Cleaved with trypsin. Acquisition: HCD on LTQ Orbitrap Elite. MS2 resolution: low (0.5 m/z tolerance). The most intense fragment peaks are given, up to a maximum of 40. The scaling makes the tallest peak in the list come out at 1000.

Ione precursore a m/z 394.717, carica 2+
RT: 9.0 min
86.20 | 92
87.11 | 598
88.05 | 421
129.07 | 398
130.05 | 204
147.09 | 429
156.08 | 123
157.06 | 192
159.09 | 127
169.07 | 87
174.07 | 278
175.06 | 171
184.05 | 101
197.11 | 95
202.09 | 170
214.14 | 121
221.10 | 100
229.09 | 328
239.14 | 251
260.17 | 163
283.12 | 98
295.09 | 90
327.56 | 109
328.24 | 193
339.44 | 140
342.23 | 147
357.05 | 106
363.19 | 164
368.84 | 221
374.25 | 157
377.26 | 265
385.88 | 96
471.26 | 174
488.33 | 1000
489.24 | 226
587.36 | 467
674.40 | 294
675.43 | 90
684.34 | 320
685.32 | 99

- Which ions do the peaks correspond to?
  y1+ (147.09); y2+ (260.17); y3+ (374.25); y4+ (488.33); y5+ (587.36); y6+ (674.40); b2+ (202.09); y1-H2O+ (129.07); y4-NH3+ (471.26); b2-H2O+ (184.05); b3-H2O+ (283.12); a1+ (87.11); a2+ (174.07); parent-H2O++ (385.88); imm L/I (86.20); y4+ isotope (489.24); y6+ isotope (675.43)

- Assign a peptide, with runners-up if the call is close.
  NSVNNIK [99%]

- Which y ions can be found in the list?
  y1, y2, y3, y4, y5 and y6.

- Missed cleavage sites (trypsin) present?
  None were missed.

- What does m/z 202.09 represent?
  The signal at m/z 202.09 corresponds to b2+, namely the first 2 residues (NS), charge 1+.